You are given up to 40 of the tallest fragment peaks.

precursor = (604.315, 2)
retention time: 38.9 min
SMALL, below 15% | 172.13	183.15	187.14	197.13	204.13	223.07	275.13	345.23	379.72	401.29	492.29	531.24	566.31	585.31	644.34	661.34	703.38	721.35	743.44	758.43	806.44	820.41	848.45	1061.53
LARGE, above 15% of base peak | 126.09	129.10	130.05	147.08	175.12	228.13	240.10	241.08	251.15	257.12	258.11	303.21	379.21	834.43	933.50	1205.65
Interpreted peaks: y1 147.08; y2 275.13; b2 251.15; b3 379.21; b4 492.29; b7 703.38; b8 834.43; b9 933.50; y1-NH3 130.05; y2-H2O 257.12; y2-NH3 258.11; a8 806.44; internal-VQ 228.13
Candidate: IHQIGPGMVQQ
Confidence: confident
Lower-ranked matches: none found
Share of listed intensity explained: 55% | Measured neutral mass: 1206.615 Da | Peptide ends: one end was not made by the enzyme

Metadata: The study covers Homo sapiens and Mus musculus. Proteins were digested with trypsin. Acquisition instrument: Q Exactive.